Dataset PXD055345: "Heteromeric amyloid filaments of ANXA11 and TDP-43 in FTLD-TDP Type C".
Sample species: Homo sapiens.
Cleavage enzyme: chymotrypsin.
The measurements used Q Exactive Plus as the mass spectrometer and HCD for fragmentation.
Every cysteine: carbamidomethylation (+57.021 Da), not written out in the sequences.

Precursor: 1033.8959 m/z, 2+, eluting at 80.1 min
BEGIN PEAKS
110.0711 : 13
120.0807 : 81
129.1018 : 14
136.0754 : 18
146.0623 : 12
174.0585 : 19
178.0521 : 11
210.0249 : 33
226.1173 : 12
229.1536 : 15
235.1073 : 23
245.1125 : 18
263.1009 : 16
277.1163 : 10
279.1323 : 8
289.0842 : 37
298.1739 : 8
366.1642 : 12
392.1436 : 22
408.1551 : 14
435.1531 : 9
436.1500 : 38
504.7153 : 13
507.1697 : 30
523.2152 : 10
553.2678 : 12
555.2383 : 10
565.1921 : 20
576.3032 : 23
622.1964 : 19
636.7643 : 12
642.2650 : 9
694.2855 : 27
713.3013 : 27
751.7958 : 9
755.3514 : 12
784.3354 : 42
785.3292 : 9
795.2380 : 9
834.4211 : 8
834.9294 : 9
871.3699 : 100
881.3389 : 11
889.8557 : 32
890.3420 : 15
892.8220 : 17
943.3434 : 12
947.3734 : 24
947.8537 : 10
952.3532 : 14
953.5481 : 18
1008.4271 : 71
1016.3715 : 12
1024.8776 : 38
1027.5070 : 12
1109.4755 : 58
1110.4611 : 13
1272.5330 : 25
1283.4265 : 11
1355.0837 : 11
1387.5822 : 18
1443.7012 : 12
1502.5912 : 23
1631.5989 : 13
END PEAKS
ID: (ac)-MDFEDDYTHSACRNTY
Confidence in the match: 99%
Mods: acetylation on the N-terminus
Formula: C86H119N23O33S2
Theoretical neutral mass: 2065.7782 Da
Backbone bonds with an ion: 14 of 15
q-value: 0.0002
Protein: DBIRD complex subunit ZNF326 (ZNF326, Q5BKZ1)
Residues: 1-16
Species: Homo sapiens
Precursor neutral mass: 2065.777 Da
Stretches of unproven order: R13-N14
Explained peaks: 110.0711 is immonium H | 120.0807 is immonium F | 136.0754 is immonium Y | 146.0623 is a1 | 174.0585 is b1 | 235.1073 is int(DF-CO) | 263.1009 is int(DF) | 277.1163 is int(FE) | 289.0842 is b2 | 392.1436 is int(DFE) | 408.1551 is a3 | 436.1500 is b3 | 504.7153 is y8++ | 507.1697 is int(DFED) | 553.2678 is y4 | 555.2383 is y9++ | 565.1921 is b4 | 636.7643 is y10++ | 694.2855 is y11++ | 713.3013 is y5 | 751.7958 is y12++ | 784.3354 is y6 | 795.2380 is b6 | 871.3699 is y7 | 881.3389 is y14-NH3++ | 889.8557 is y14++ | 892.8220 is b14++ | 943.3434 is b15++ | 947.3734 is y15++ | 1008.4271 is y8 | 1024.8776 is prec-H2O++ | 1109.4755 is y9 | 1272.5330 is y10 | 1283.4265 is b10 | 1387.5822 is y11 | 1502.5912 is y12 | 1631.5989 is y13